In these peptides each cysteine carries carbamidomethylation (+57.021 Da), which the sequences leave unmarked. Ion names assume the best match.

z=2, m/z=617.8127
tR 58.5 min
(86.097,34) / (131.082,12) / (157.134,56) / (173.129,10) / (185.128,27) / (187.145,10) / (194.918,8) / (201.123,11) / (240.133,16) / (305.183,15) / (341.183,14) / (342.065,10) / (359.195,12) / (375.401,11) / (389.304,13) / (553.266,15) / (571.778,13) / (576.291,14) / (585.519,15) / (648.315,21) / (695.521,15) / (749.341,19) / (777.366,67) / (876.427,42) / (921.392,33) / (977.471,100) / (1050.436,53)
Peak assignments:
305.183 → y(3) +TGK
648.315 → y(6) +DEV
777.366 → y(7) +E
876.427 → y(8) +V
977.471 → y(9) +T
359.195 → b(4)
240.133 → b(3)-H2O
341.183 → b(4)-H2O
131.082 → a(2)
173.129 → internal VT-CO
201.123 → internal VT
Candidate: ASVTVEDEVTGK
Confidence in the match: very likely
Alternative assignments: nothing close
Theoretical neutral mass: 1233.6089 Da; Error: +1.6 ppm; Explained intensity: 48%; Bonds covered: 5 of 11; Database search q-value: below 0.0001

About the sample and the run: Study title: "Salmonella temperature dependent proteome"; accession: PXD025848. The sample under study is from Salmonella enterica subsp. enterica serovar Typhimurium str. 14028S. Experimental condition: strain: 14028s (NCTC 12023); genotype: wild type; material: whole cell lysate; treatment: growth temperature 20 °C; medium: LB medium. The proteins underwent trypsin digestion. The instrument in this experiment was Q Exactive.